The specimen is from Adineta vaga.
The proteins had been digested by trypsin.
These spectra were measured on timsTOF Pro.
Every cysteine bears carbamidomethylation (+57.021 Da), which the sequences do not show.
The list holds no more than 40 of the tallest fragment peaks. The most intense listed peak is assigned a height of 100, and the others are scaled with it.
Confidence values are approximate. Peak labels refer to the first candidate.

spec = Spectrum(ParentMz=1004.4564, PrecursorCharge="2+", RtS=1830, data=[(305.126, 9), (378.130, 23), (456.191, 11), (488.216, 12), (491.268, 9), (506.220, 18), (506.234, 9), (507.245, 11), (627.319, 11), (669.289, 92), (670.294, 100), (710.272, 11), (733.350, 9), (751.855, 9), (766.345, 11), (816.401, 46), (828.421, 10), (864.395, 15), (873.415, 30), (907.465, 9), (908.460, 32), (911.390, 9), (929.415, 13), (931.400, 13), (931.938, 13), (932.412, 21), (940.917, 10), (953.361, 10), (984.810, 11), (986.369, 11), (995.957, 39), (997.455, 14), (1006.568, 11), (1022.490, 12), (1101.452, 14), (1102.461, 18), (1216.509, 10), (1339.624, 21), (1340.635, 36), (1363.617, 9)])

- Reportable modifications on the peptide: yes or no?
  None.

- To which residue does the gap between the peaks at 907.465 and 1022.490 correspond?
  A difference of 115.025 is observed; it matches aspartate (D), residue mass 115.027.

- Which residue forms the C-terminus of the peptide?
  Lysine, K.

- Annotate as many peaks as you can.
  378.130: b3; 488.216: b4-H2O; 506.220: b4; 669.289: b5; 751.855: y12²⁺; 766.345: b6; 864.395: y14-H2O²⁺; 873.415: y14²⁺; 907.465: y7; 911.390: b7-H2O; 929.415: b7; 931.400: b15²⁺; 995.957: prec-NH3²⁺; 1022.490: y8; 1101.452: b9; 1102.461: b9 13C; 1339.624: y11

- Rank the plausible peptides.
  FDDKYPYGDNQDQFKK (0.99)

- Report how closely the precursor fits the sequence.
  The error is -1.4 ppm relative to the theoretical m/z of 1004.4578.